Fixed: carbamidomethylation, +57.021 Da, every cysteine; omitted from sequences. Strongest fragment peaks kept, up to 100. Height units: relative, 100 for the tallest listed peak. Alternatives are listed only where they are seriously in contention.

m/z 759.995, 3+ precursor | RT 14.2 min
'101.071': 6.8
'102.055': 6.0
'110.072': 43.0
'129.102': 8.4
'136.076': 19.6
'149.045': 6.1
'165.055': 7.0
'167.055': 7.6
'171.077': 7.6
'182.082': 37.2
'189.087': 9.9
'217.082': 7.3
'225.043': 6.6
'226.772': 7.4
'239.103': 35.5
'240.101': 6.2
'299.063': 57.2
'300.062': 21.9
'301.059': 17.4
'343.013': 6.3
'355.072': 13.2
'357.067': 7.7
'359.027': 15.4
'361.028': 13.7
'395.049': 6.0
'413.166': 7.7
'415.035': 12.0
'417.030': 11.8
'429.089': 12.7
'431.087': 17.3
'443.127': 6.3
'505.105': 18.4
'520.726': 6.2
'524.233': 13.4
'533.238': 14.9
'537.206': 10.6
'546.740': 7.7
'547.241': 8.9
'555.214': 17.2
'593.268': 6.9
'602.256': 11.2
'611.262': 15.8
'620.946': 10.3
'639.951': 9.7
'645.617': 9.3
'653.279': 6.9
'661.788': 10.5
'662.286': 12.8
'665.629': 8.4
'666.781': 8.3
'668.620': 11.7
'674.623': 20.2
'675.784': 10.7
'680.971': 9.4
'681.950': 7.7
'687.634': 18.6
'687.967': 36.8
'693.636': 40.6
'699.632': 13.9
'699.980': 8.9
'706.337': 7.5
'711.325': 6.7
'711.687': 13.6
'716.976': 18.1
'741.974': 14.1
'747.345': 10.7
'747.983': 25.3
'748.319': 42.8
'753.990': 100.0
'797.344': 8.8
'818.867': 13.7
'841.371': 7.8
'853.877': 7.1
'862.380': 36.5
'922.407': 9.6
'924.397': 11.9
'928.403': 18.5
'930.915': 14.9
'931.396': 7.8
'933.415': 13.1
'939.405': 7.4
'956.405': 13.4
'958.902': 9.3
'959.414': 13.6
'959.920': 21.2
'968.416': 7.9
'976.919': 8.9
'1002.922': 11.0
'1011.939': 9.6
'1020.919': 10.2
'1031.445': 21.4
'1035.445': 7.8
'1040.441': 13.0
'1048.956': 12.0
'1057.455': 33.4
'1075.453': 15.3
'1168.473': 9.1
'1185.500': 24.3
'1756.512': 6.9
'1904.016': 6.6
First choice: ESGSGHSSGLGHQESRSGQSSGY
Estimated confidence: 0.99
PTMs: none
Monoisotopic mass: 2276.9642 Da
Share of listed intensity explained: 55%
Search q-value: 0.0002
Source protein: Hornerin (HRNR, Q86YZ3)
Location: 575-597
Taxon: Homo sapiens
Residues whose order the peaks leave open: S8-G11, S17-Q19
Peak labels: 182.082 (y1); 239.103 (y2); 413.166 (y4); 841.371 (y8); 928.403 (y9); 1057.455 (y10); 1185.500 (y11); 593.268 (y11^2); 661.788 (y12^2); 818.867 (y16^2); 862.380 (y17^2); 930.915 (y18^2); 959.414 (y19^2); 1002.922 (y20^2); 1031.445 (y21^2); 687.967 (y21^3); 716.976 (y22^3); 217.082 (b2); 555.214 (b6); 956.405 (b11); 547.241 (b12^2); 611.262 (b13^2); 675.784 (b14^2); 797.344 (b16^2); 933.415 (b19^2); 976.919 (b20^2); 1048.956 (b22^2); 1040.441 (y10-NH3); 520.726 (y10-NH3^2); 1168.473 (y11-NH3); 653.279 (y12-NH3^2); 853.877 (y17-NH3^2); 922.407 (y18-NH3^2); 537.206 (b6-H2O); 1075.453 (b12-H2O); 602.256 (b13-H2O^2); 666.781 (b14-H2O^2); 924.397 (b19-H2O^2); 968.416 (b20-NH3^2); 1011.939 (b21-NH3^2); 102.055 (a1); 189.087 (a2); 753.990 (prec-H2O^3); 101.071 (immonium Q); 110.072 (immonium H); 136.076 (immonium Y); 662.286 (y12^2+i); 959.920 (y19^2+i)

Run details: The sample under study is from Homo sapiens. Experimental condition: material: prefrontal cortex, sarkosyl-insoluble filament extract; clinical group: FTLD-TDP type C; extract: sarkosyl-insoluble, chymotrypsin digest; fraction: 1. Proteolytic enzyme: chymotrypsin. Spectra were recorded on Q Exactive Plus using HCD fragmentation.